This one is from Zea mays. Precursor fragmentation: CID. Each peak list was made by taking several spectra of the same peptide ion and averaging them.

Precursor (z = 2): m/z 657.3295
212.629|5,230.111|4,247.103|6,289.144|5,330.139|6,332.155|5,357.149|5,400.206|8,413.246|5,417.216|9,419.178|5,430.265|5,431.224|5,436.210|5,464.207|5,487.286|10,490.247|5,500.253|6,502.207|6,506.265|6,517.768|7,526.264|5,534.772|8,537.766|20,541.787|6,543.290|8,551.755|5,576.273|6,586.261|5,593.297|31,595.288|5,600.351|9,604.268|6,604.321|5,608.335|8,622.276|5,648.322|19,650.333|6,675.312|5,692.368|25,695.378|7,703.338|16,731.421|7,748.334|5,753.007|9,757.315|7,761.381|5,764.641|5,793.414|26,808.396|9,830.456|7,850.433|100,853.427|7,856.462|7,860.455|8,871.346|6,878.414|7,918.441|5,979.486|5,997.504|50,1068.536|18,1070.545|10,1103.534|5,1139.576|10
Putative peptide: SSAAFGTVSSMLR - confident, 99%
Modifications: none; Explained intensity: 55%; Cleavages seen: 8 of 12
Labelled peaks: 850.433 is y8, 997.504 is y9, 593.297 is y5, 793.414 is y7, 692.368 is y6, 648.322 is p-H2O(2+), 1068.536 is y10, 703.338 is b8-H2O, 1139.576 is y11, 534.772 is y10(2+), 506.265 is y4, 604.268 is b7-H2O, 576.273 is y5-NH3, 622.276 is b7, 464.207 is b5, 436.210 is a5, 526.264 is y10-NH3(2+), 332.155 is int SML, 979.486 is y9-H2O, 490.247 is y9-H2O(2+), 230.111 is int SAA